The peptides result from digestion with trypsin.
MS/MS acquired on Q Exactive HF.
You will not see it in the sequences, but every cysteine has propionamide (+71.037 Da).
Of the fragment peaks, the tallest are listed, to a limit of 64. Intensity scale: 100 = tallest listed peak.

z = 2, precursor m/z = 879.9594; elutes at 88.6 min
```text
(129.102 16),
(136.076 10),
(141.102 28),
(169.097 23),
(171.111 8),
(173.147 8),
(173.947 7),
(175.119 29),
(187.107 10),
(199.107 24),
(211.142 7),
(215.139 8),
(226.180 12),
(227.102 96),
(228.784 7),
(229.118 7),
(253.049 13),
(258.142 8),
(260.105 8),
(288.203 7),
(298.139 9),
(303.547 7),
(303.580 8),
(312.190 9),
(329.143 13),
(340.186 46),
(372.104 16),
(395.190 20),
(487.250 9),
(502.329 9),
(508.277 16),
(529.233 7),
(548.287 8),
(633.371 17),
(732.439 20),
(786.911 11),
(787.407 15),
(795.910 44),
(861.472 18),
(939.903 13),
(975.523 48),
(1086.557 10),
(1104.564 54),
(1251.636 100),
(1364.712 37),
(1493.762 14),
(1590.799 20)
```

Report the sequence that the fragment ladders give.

The precursor has m/z 879.9594 and charge 2+, which gives a neutral mass of 1757.904 Da.

y series, C-terminal residue first, counted from water plus a proton (19.018):
y1 175.119: +156.101 = R
y2 288.203: +113.084 = L/I
y4 502.329: +214.126 = a gap that could be L/I + T
y5 633.371: +131.042 = M
y6 732.439: +99.068 = V
y7 861.472: +129.033 = E
y8 975.523: +114.051 = N
y9 1104.564: +129.041 = E
y10 1251.636: +147.072 = F
y11 1364.712: +113.076 = L/I
y12 1493.762: +129.050 = E
y13 1590.799: +97.037 = P
Difference between MH+ and the last y ion: 168.11 = residues not identified by this step

From a start of one proton (1.007), the b ions read from the N-terminal end:
b2 169.097: +168.090 = a gap that could be A + P
b4 395.190: +226.093 = a gap that could be E + P
b5 508.277: +113.087 = L/I

What the steps support is [168.090]PELFENEVM[214.126]LR; they leave the rest open. L = Leu or Ile.

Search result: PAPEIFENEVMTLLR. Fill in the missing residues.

168.090 Da is PA, whose residues add up to 168.090.
214.126 Da is TL, whose residues add up to 214.132.
Its calculated mass is 1757.902 Da, and the precursor gives 1757.904.

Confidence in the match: 99%
Labelled peaks:
141.102  a2
169.097  b2
175.119  y1
199.107  int(PE-28)
215.139  int(TL)
227.102  int(PE)
229.118  int(EV)
288.203  y2
298.139  int(APE)
340.186  int(PEI)
395.190  b4
487.250  int(PEIF)
502.329  y4
508.277  b5
633.371  y5
732.439  y6
786.911  y13-18(2+)
787.407  y13-17(2+)
795.910  y13(2+)
861.472  y7
975.523  y8
1086.557  y9-18
1104.564  y9
1251.636  y10
1364.712  y11
1493.762  y12
1590.799  y13